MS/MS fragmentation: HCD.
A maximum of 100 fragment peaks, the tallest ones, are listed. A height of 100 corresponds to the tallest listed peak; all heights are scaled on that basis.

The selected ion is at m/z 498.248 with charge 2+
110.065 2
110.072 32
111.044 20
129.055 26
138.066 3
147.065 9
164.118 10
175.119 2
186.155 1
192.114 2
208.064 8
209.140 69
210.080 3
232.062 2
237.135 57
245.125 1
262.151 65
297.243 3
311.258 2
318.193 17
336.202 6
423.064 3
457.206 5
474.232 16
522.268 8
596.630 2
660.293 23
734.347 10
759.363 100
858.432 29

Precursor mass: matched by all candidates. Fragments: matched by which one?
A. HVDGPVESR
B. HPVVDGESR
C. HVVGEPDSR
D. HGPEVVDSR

C, sequence HVVGEPDSR. Looking at matched b and y ions, we get 6 for A, 4 for B, 10 for C and 4 for D.

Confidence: 99%
Interpreted peaks: y1 at 175.12, y2 at 262.15, y4 at 474.23, y6 at 660.29, y7 at 759.36, y8 at 858.43, b2 at 237.14, b3 at 336.20, b5 at 522.27, b7 at 734.35, y2-NH3 at 245.13, y4-NH3 at 457.21, b3-H2O at 318.19, a2 at 209.14, imm. H at 110.07